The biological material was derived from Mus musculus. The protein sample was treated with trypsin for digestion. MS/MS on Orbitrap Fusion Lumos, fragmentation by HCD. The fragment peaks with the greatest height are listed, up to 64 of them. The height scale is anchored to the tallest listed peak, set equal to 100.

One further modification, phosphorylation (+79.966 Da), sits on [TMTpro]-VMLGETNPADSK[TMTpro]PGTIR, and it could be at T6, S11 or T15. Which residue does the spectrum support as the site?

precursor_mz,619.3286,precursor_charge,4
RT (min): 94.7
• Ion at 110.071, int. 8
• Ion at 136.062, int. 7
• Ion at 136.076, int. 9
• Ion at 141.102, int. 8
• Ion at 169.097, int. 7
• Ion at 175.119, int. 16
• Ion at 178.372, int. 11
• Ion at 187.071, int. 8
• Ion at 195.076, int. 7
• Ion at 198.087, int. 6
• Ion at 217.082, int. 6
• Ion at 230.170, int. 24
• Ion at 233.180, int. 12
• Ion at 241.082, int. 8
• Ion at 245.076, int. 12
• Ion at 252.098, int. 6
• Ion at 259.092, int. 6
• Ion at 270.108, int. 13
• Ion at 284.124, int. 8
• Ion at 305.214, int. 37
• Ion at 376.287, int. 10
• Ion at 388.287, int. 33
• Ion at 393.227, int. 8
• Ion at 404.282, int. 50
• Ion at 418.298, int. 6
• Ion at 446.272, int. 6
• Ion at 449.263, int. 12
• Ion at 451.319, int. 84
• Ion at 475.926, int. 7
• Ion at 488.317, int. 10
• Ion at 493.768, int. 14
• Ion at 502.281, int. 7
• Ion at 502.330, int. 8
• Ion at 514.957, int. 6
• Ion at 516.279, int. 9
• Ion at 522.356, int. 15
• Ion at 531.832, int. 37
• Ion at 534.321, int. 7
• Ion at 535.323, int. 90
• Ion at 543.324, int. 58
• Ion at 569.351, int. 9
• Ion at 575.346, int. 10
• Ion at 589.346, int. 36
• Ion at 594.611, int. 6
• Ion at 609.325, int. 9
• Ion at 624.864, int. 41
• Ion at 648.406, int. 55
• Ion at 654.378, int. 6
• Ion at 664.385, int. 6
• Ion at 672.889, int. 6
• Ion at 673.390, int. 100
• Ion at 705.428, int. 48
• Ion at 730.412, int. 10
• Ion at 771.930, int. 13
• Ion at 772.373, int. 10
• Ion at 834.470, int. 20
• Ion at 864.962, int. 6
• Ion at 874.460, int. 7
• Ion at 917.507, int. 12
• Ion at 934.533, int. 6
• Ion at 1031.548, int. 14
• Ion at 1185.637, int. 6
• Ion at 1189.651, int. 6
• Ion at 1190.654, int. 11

The modification is assigned to T6: [TMTpro]-VMLGET[Phospho]NPADSK[TMTpro]PGTIR. Agreement with y7^2 at 531.832, y9^2 at 624.864 and y10^2 at 673.390 is found for T6 but not for S11. y5 at 543.324, y9^2 at 624.864 and y10^2 at 673.390 can be matched with the modification on T6, but not with it on T15.

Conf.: near certain
Fragment ions: 141.102 [int. PA-28] | 169.097 [int. PA] | 175.119 [y1] | 187.071 [int. GE] | 284.124 [int. PAD] | 305.214 [cleaved tag] | 376.287 [a1] | 404.282 [b1] | 446.272 [y4] | 449.263 [y10^3] | 488.317 [y6^2] | 531.832 [y7^2] | 535.323 [b2] | 543.324 [y5] | 589.346 [y8^2] | 624.864 [y9^2] | 648.406 [b3] | 664.385 [y10-18^2] | 673.390 [y10^2] | 705.428 [b4] | 730.412 [y11^2] | 771.930 [y12-98^2] | 834.470 [b5] | 864.962 [y14-98^2] | 917.507 [b6-98] | 1031.548 [b7-98]